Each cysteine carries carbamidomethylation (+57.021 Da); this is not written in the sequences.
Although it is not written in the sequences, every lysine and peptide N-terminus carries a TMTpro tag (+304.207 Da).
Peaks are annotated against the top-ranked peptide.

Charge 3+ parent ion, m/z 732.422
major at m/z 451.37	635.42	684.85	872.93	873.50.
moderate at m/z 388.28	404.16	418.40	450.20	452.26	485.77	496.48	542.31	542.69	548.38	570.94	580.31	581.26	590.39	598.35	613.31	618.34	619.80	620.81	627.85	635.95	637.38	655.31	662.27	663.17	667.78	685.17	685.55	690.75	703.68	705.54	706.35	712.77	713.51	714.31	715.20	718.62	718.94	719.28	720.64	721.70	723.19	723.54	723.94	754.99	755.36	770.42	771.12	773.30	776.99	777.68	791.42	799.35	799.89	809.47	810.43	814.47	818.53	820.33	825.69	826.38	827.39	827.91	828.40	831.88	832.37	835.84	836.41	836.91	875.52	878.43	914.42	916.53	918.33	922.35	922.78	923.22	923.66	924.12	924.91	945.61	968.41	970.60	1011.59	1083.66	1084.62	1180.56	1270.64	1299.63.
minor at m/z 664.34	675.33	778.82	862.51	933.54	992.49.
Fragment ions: 451.37 (y1 +K); 598.35 (y2 +F); 655.31 (y3 +G); 770.42 (y4 +D); 827.39 (y5 +G); 613.31 (y9++); 418.40 (b1 +I); 970.60 (b6); 1083.66 (b7 +L); 542.31 (b7++); 635.42 (b9++ +GE); 684.85 (b10++ +V); 713.51 (b11++ +G); 771.12 (b12++ +D); 799.35 (b13++ +G); 872.93 (b14++ +F); 580.31 (y2-H2O); 809.47 (y5-H2O); 452.26 (y1 isotope); 581.26 (y2-H2O isotope)
Potential peptides:
* IPVENILGEVGDGFK (prob. 0.99)
Mods: only the fixed ones
Chemical formula: C88[13C]14H165N19[15N]4O29
Theoretical neutral mass: 2194.2495 Da
Bond coverage: 9 of 14
Protein match: Complex I assembly factor ACAD9, mitochondrial (ACAD9, Q9H845)
Position in protein: 280-294
Protein's organism: Homo sapiens
Neutral mass: 2194.244 Da

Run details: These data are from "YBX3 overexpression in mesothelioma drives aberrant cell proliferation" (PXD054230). The biological material was derived from Homo sapiens. The study examines changes in RNA-binding proteins in malignant pleural mesothelioma using orthogonal organic phase separation (OOPS). Interfaces (RNA-bound proteins) and inputs (total proteome) of three patient-derived mesothelioma cell lines and healthy primary control cells grown under standard conditions were TMT-multiplexed and analysed, with each deposited result covering all cell lines. Sample details: material: cultured cells; mixed conditions: mesothelioma patient-derived cell lines 7T, 8T, 13T and healthy primary control cells. Digestion of the proteins employed trypsin. Note that the data were acquired on Orbitrap Fusion Lumos with CID fragmentation. The fragment scans are low resolution (about ±0.5 m/z).